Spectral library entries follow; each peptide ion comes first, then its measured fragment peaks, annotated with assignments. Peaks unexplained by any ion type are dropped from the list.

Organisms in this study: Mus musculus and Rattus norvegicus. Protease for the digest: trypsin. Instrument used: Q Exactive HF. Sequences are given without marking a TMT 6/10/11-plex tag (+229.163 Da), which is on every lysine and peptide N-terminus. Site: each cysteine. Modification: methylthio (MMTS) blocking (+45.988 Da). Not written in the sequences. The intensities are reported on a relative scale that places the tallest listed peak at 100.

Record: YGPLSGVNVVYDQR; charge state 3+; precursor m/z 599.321
1) 112.09 | 5 (R-NH3 immonium)
2) 136.07 | 57 (Y immonium)
3) 155.08 | 4 (GP internal)
4) 158.09 | 16 (y1-NH3)
5) 175.12 | 43 (y1)
6) 186.12 | 10 (VN-CO internal)
7) 214.12 | 4 (VN internal)
8) 230.17 | 100 (cleaved tag)
9) 244.09 | 4 (DQ internal)
10) 286.15 | 6 (y2-NH3)
11) 303.18 | 59 (y2)
12) 365.24 | 6 (a1)
13) 393.23 | 15 (b1)
14) 450.25 | 49 (b2)
15) 581.26 | 25 (y4)
16) 632.39 | 13 (a4)
17) 660.39 | 17 (b4)
18) 680.34 | 31 (y5)
19) 747.42 | 18 (b5)
20) 779.40 | 5 (y6)
21) 804.44 | 38 (b6)
22) 893.44 | 14 (y7)
23) 1017.56 | 5 (b8)
24) 1116.63 | 4 (b9)
Chance of being right: 99%

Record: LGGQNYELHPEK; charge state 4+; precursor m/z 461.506
1) 110.07 | 68 (H immonium)
2) 136.07 | 31 (Y immonium)
3) 223.15 | 7 (LH-CO internal)
4) 230.17 | 79 (cleaved tag)
5) 250.12 | 5 (NY-CO internal)
6) 251.15 | 18 (LH internal)
7) 278.11 | 4 (NY internal)
8) 301.69 | 8 (y3^2)
9) 315.26 | 19 (a1)
10) 343.25 | 38 (b1)
11) 361.21 | 6 (y4-H2O^2)
12) 362.18 | 5 (ELH-H2O internal)
13) 370.22 | 12 (y4^2)
14) 372.28 | 4 (a2)
15) 376.27 | 41 (y1)
16) 380.19 | 6 (ELH internal)
17) 400.27 | 53 (b2)
18) 407.15 | 4 (NYE internal)
19) 426.76 | 5 (y5^2)
20) 429.30 | 10 (a3)
21) 457.29 | 45 (b3)
22) 482.27 | 7 (y6-H2O^2)
23) 487.31 | 3 (y2-H2O)
24) 491.28 | 5 (y6^2)
25) 505.32 | 16 (y2)
26) 557.36 | 8 (a4)
27) 572.81 | 6 (y7^2)
28) 573.31 | 6 (y7^2 iso1)
29) 585.35 | 17 (b4)
30) 602.37 | 100 (y3)
31) 621.32 | 3 (b9^2)
32) 629.83 | 6 (y8^2)
33) 682.37 | 3 (b5-NH3)
34) 699.39 | 10 (b5)
35) 739.43 | 4 (y4)
Chance of being right: 99%

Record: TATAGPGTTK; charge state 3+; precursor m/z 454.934
1) 155.08 | 23 (GP internal)
2) 212.10 | 5 (GPG internal)
3) 230.17 | 79 (cleaved tag)
4) 238.12 | 6 (PGT-H2O internal)
5) 256.13 | 6 (PGT internal)
6) 303.22 | 16 (a1)
7) 309.19 | 8 (y4-H2O^2)
8) 331.22 | 46 (b1)
9) 357.72 | 23 (y5-H2O^2)
10) 366.72 | 8 (y5^2)
11) 374.26 | 9 (a2)
12) 376.27 | 62 (y1)
13) 386.23 | 5 (y6-H2O^2)
14) 402.25 | 40 (b2)
15) 448.93 | 3 (precursor-H2O^3)
16) 459.31 | 7 (y2-H2O)
17) 475.30 | 12 (a3)
18) 477.32 | 51 (y2)
19) 485.29 | 36 (b3-H2O)
20) 503.30 | 58 (b3)
21) 546.34 | 9 (a4)
22) 556.33 | 9 (b4-H2O)
23) 574.34 | 47 (b4)
24) 578.37 | 25 (y3)
25) 603.36 | 7 (a5)
26) 613.35 | 6 (b5-H2O)
27) 617.38 | 29 (y4-H2O)
28) 631.36 | 100 (b5)
29) 635.39 | 37 (y4)
30) 714.43 | 6 (y5-H2O)
31) 785.43 | 9 (b7)
Chance of being right: 99%

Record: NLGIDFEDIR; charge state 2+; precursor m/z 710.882
1) 112.09 | 3 (R-NH3 immonium)
2) 120.08 | 23 (F immonium)
3) 143.12 | 2 (LG-CO internal)
4) 158.09 | 9 (y1-NH3)
5) 171.11 | 1 (LG internal)
6) 175.12 | 41 (y1)
7) 201.12 | 5 (ID-CO internal)
8) 229.12 | 1 (ID internal)
9) 230.17 | 50 (cleaved tag)
10) 235.11 | 7 (DF-CO internal)
11) 263.10 | 2 (DF internal)
12) 271.17 | 7 (y2-NH3)
13) 288.20 | 100 (y2)
14) 316.22 | 7 (a1)
15) 344.21 | 26 (b1)
16) 392.14 | 2 (DFE internal)
17) 429.30 | 6 (a2)
18) 457.29 | 11 (b2)
19) 497.29 | 2 (b3-NH3)
20) 514.32 | 10 (b3)
21) 627.40 | 2 (b4)
22) 679.34 | 15 (y5)
23) 702.37 | 5 (precursor-NH3^2)
24) 742.43 | 25 (b5)
25) 889.50 | 2 (b6)
26) 964.47 | 3 (y8)
27) 1018.54 | 3 (b7)
28) 1133.56 | 53 (b8)
Chance of being right: 99%

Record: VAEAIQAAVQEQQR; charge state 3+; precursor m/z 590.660
1) 158.09 | 3 (y1-NH3)
2) 175.12 | 18 (y1)
3) 228.13 | 3 (VQ internal)
4) 230.17 | 44 (cleaved tag)
5) 240.10 | 7 (QE-H2O internal)
6) 242.15 | 6 (IQ internal)
7) 258.11 | 3 (QE internal)
8) 286.15 | 8 (y2-NH3)
9) 301.24 | 12 (a1)
10) 329.24 | 17 (b1)
11) 372.28 | 3 (a2)
12) 400.27 | 19 (b2)
13) 431.23 | 8 (y3)
14) 501.32 | 12 (a3)
15) 529.32 | 65 (b3)
16) 560.28 | 14 (y4)
17) 572.36 | 10 (a4)
18) 600.35 | 100 (b4)
19) 671.31 | 6 (y5-NH3)
20) 685.44 | 3 (a5)
21) 688.33 | 29 (y5)
22) 713.44 | 39 (b5)
23) 787.40 | 23 (y6)
24) 841.49 | 10 (b6)
25) 858.44 | 19 (y7)
26) 912.53 | 3 (b7)
27) 929.48 | 20 (y8)
28) 983.56 | 3 (b8)
29) 1040.50 | 3 (y9-NH3)
30) 1057.53 | 3 (y9)
Chance of being right: 99%